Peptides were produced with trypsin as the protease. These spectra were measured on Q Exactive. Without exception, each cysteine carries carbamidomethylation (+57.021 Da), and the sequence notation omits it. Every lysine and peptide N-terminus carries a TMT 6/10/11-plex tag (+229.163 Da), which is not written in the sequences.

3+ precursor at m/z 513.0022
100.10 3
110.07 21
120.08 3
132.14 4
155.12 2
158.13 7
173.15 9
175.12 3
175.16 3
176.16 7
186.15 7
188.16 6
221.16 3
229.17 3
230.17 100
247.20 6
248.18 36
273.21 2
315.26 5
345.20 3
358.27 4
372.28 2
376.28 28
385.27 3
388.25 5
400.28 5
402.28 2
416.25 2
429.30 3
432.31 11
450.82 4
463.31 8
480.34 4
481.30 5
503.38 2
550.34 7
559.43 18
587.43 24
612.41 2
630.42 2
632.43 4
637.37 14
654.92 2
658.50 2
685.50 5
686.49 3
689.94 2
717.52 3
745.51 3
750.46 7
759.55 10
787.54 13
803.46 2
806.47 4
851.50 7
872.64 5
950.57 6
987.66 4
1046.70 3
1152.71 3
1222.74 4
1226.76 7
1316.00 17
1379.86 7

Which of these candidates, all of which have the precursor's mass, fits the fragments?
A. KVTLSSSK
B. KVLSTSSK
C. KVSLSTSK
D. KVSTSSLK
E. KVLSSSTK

Answer: A

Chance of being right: 0.99
Explained peaks:
cleaved tag 230.17
y1-H2O+ 358.27
y1+ 376.28
b3-H2O++ 385.27
b4++ 450.82
y2+ 463.31
y3+ 550.34
a1+ 559.43
b1+ 587.43
y4+ 637.37
a2+ 658.50
b2+ 686.49
y5+ 750.46
a3+ 759.55
b3+ 787.54
y6+ 851.50
y7+ 950.57
b5+ 987.66